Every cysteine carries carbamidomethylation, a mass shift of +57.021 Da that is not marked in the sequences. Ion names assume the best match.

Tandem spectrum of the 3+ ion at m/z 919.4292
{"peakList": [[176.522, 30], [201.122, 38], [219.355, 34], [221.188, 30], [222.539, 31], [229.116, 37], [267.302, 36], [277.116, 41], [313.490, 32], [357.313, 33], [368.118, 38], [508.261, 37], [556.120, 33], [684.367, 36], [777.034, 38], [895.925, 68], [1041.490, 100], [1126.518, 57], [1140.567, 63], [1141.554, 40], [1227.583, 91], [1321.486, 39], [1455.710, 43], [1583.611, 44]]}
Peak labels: a2 = 201.122, b2 = 229.116, int(FE) = 277.116, y16++ = 895.925, y9 = 1041.490, y20++ = 1126.518, y10 = 1140.567, y11 = 1227.583, y13 = 1455.710
Leading candidate: EVFESM(+15.99)NLTAYDLSVDTLDVHADR
Reliability: fairly high
Elemental formula: C118H182N30O44S
Error: +0.4 ppm
Intensity explained: 50%
From protein: AMP deaminase 2 (AMPD2, Q01433)
Location: 404-427
Protein's organism: Homo sapiens
Order not shown by the fragments: E1-V2, F3-E4, S5-L8, T9-Y11, D12-L13, D16-R24

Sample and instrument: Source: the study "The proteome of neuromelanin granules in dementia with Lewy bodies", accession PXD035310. Sample species: Homo sapiens. Digestion enzyme: trypsin. For these measurements the instrument was Orbitrap Fusion Lumos and fragmentation was done by HCD.